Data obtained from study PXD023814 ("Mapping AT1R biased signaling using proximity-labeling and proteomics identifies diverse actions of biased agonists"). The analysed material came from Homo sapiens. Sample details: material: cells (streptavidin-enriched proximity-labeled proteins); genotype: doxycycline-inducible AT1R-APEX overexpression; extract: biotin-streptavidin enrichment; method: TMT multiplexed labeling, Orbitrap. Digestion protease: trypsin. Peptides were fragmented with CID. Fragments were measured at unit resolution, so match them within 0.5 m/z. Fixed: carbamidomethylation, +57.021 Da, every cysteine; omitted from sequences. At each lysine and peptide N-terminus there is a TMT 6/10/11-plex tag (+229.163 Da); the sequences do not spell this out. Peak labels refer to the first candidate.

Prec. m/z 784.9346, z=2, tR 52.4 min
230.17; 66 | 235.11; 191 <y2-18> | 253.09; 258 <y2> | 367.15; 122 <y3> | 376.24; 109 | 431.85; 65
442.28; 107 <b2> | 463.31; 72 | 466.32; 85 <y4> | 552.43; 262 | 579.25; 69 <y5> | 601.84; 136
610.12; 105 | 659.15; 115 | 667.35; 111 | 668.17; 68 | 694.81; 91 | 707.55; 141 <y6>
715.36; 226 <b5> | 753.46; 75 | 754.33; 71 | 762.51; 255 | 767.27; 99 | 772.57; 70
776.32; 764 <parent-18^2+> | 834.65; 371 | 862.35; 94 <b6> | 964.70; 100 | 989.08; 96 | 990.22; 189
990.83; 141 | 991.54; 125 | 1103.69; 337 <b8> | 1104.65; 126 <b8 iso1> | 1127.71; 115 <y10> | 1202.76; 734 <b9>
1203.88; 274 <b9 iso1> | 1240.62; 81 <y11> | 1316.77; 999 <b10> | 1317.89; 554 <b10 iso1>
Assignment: VLSGEFQIVNPH
ID confidence: 0.99
Close rivals: none close
PTMs: only the fixed ones
Molecular formula: C69[13C]4H114N17[15N]O20
Theoretical neutral mass: 1567.8561 Da
Precursor mass error: -0.9 ppm
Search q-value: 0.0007
Organism: Homo sapiens